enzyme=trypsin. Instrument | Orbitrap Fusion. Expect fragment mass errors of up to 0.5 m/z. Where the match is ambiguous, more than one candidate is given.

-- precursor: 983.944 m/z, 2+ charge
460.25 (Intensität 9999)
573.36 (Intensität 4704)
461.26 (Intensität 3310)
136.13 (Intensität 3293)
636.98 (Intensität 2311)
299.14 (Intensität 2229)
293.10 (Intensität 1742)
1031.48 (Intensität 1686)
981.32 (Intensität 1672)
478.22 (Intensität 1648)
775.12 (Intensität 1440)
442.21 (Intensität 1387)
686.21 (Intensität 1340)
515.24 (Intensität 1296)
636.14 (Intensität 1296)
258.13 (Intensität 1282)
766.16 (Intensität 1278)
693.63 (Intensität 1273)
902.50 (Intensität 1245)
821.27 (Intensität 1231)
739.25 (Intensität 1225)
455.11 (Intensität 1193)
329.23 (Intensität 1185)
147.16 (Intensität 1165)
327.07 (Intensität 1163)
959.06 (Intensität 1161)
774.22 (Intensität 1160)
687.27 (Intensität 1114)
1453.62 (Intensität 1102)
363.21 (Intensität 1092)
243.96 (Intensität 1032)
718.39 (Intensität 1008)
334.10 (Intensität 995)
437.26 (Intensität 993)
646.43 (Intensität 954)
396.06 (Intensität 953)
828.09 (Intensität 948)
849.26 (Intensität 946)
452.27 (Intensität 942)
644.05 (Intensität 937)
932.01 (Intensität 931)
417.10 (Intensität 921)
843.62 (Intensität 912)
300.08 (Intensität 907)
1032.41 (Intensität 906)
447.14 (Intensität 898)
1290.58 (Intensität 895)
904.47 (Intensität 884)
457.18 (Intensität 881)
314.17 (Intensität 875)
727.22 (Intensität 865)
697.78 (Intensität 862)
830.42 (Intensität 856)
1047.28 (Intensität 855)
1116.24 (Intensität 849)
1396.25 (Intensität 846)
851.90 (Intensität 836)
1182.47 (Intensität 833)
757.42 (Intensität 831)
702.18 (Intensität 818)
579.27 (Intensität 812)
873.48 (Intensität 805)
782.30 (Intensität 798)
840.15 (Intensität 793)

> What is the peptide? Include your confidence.
YYSTYEEESEILPSEK
Chance of being right: 99%

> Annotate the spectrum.
y(4) (460.25), y(5) (573.36), y(4) iso1 (461.26), a(2) (299.14), y(9) (1031.48), y(4)-H2O (442.21), b(4) (515.24), y(2)-H2O (258.13), y(8) (902.50), y(1) (147.16), b(2) (327.07), y(3) (363.21), y(9) iso1 (1032.41)